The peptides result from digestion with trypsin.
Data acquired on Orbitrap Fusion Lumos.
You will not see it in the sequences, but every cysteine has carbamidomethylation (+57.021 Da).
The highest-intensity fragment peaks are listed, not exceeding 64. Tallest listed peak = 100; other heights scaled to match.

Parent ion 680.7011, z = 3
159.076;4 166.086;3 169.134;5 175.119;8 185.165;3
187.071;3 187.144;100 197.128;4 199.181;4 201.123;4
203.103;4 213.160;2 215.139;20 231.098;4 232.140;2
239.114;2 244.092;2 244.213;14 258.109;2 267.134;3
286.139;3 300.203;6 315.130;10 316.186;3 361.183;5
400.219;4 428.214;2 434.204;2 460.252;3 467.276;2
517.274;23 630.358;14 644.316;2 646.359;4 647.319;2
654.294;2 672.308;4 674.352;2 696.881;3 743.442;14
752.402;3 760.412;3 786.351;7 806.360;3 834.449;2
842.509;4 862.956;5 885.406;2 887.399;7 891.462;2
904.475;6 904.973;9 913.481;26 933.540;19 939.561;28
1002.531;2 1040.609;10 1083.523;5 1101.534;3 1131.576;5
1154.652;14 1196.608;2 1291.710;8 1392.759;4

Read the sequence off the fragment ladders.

Taking the precursor at m/z 680.7011 with its charge of 3+, we get a neutral mass of 2039.081 Da.

The y ladder begins at 19.018 (water plus a proton) and is read from the C-terminus:
y1 175.119: +156.101 = R
y? 361.183: +186.064 = a gap, perhaps W, or A + D, or E + G
y? 460.252: +99.069 = V
y? 517.274: +57.022 = G
y? 630.358: +113.084 = L/I
y? 743.442: +113.084 = L/I
y? 842.509: +99.067 = V
y? 939.561: +97.052 = P
y? 1040.609: +101.048 = T
y? 1154.652: +114.043 = N
y? 1291.710: +137.058 = H
y? 1392.759: +101.049 = T
Remainder from the last y ion to MH+: 647.33 = an unassigned stretch

The b-ion series, read from the N-terminus, with a start of 1.007 (one proton):
b2 215.139: +214.132 = a gap, perhaps L/I + T
b3 316.186: +101.047 = T
b? 1101.534: +785.348 = an unassigned stretch

Across the two ladders, b 316.186 to the complement of y 1392.759: 332.15 = an unassigned stretch

These steps get as far as (214.132 Da)T(332.15 Da)THNTPVLLGV(186.064 Da)R, leaving the gaps open. Each L may be isoleucine.

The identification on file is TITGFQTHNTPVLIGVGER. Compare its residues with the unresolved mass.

214.132 Da is TI, whose residues add up to 214.132.
332.15 Da is GFQ, whose residues add up to 332.148.
186.064 Da is GE, whose residues add up to 186.064.
Its calculated mass is 2039.080 Da, and the precursor gives 2039.081.

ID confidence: confident
Labelled peaks: [(175.119, "y1"), (361.183, "y3"), (460.252, "y4"), (517.274, "y5"), (630.358, "y6"), (743.442, "y7"), (842.509, "y8"), (939.561, "y9"), (1040.609, "y10"), (1154.652, "y11"), (1291.710, "y12"), (646.359, "y12++"), (1392.759, "y13"), (696.881, "y13++"), (834.449, "y15++"), (862.956, "y16++"), (913.481, "y17++"), (215.139, "b2"), (316.186, "b3"), (1101.534, "b10"), (752.402, "y14-NH3++"), (904.475, "y17-H2O++"), (904.973, "y17-NH3++"), (197.128, "b2-H2O"), (1083.523, "b10-H2O"), (187.144, "a2"), (159.076, "internal TG"), (185.165, "internal VL-CO"), (187.071, "internal GE"), (213.160, "internal VL"), (239.114, "internal TH"), (286.139, "internal VGE"), (434.204, "internal TGFQ")]